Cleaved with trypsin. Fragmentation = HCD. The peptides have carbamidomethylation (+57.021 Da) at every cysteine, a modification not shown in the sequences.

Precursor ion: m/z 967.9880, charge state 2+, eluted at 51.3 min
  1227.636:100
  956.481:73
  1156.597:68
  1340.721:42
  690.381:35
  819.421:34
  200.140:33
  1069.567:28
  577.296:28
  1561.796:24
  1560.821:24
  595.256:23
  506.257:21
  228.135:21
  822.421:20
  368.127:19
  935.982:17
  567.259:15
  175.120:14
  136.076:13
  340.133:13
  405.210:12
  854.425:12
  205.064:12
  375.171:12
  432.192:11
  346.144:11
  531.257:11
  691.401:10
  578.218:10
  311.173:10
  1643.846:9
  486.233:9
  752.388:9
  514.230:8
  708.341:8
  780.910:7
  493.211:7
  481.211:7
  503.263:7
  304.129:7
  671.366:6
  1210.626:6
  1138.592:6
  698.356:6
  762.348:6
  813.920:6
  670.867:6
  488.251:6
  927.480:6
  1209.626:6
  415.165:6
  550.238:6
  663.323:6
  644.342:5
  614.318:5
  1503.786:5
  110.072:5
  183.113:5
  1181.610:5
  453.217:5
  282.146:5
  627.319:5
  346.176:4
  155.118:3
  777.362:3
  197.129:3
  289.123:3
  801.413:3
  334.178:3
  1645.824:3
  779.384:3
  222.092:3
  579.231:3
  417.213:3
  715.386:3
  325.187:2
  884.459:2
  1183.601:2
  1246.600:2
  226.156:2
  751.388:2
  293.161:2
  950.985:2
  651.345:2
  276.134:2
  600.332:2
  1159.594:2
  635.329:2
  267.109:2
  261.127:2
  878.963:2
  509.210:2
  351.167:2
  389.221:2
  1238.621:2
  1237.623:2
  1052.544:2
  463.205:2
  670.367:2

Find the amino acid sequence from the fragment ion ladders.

The precursor, m/z 967.9880 with charge state 2+, has neutral mass 1933.961 Da.

Reading the y ions from the C-terminus, with water plus a proton (19.018) as the start:
y1 175.120: +156.102 = R
y3 405.210: +230.090 = a gap that fits E + T, or M + V (order open)
y4 506.257: +101.047 = T
y5 577.296: +71.039 = A
y6 690.381: +113.085 = L/I
y7 819.421: +129.040 = E
y8 956.481: +137.060 = H
y9 1069.567: +113.086 = L/I
y10 1156.597: +87.030 = S
y11 1227.636: +71.039 = A
y12 1340.721: +113.085 = L/I
y13 1503.786: +163.065 = Y
Spacing between the final y ion and MH+: 431.18 = a gap (residues unknown)

Beginning at a proton (1.007), read the b ions from the N-terminus:
b2 228.135: +227.128 = a gap that fits A + R, or L/I + N, or Q + V (order open)
b3 375.171: +147.036 = M(+15.99)
b4 432.192: +57.021 = G
b5 595.256: +163.064 = Y
b6 708.341: +113.085 = L/I
b7 779.384: +71.043 = A

Sequence with mass gaps: {227.128}M(ox)GYLASLHELAT{230.090}R. Mass does not tell L from I, so L stands for either.

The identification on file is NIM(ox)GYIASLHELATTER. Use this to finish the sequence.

227.128 = NI (calculated 227.127)
230.090 = TE (calculated 230.090)
Calculated mass 1933.957 Da; observed 1933.961 Da.

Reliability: 99%
Interpreted peaks:
  110.072 Imm-H
  136.076 Imm-Y
  175.120 y1
  200.140 a2
  205.064 int. M(ox)G
  228.135 b2
  261.127 int. IM(ox)
  267.109 int. HE
  311.173 b3-CH4SO
  334.178 int. GYI
  368.127 int. M(ox)GY
  375.171 b3
  405.210 y3
  415.165 b4-NH3
  432.192 b4
  481.211 int. IM(ox)GY
  488.251 y4-H2O
  506.257 y4
  531.257 b5-CH4SO
  567.259 a5
  577.296 y5
  595.256 b5
  614.318 y11++
  644.342 b6-CH4SO
  670.867 y12++
  671.366 y12++ 13C
  690.381 y6
  708.341 b6
  751.388 a7
  762.348 b7-NH3
  779.384 b7
  780.910 y14++
  801.413 y7-H2O
  819.421 y7
  822.421 y15-CH4SO++
  854.425 y15++
  956.481 y8
  1052.544 y9-NH3
  1069.567 y9
  1138.592 y10-H2O
  1156.597 y10
  1209.626 y11-H2O
  1210.626 y11-H2O 13C
  1227.636 y11
  1340.721 y12
  1503.786 y13
  1643.846 y15-CH4SO